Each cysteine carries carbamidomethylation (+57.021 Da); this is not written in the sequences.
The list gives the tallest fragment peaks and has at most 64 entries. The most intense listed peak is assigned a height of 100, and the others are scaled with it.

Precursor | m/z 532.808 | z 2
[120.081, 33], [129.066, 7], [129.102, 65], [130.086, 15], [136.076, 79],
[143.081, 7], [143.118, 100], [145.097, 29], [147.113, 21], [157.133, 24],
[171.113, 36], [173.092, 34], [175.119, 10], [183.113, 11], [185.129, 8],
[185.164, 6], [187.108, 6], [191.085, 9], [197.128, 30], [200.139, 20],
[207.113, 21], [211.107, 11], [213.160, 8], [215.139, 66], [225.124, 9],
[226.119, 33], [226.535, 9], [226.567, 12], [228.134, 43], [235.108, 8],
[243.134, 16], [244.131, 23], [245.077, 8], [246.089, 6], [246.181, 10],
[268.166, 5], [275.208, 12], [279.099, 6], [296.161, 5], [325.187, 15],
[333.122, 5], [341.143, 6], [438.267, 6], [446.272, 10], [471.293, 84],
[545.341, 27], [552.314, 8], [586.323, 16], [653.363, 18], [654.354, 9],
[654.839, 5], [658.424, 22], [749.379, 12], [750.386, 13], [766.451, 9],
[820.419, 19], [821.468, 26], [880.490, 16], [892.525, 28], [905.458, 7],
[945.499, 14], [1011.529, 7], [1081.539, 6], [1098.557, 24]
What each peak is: 136.08 [imm. Y], 145.10 [a2], 173.09 [b2], 175.12 [y1], 226.12 [b3-H2O], 244.13 [b3], 446.27 [y4], 545.34 [y5], 658.42 [y6], 892.53 [y8]
Call: TAAYIVAISR
Assignment confidence: very high
Other contenders: -
Molecular formula: C48H81N13O14
Monoisotopic mass: 1063.6026 Da
Matched intensity: 23%
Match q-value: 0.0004
Residues the ladder does not order: T1-A2, A7-S9
Another precursor seems to contribute: GIVQVSMNLTNYKK (3+, m/z 532.29): 147.11 [y1], 171.11 [b2], 275.21 [y2], 552.31 [y4], 653.36 [y5], 766.45 [y6], 880.49 [y7], 1011.53 [y8], 1098.56 [y9]

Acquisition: The sample was sourced from Fervidobacterium pennivorans DSM 9078. Experimental condition: strain: DSM 9078; genome: CP003260. Digestion protease: trypsin. Spectra were acquired on Orbitrap Exploris 480.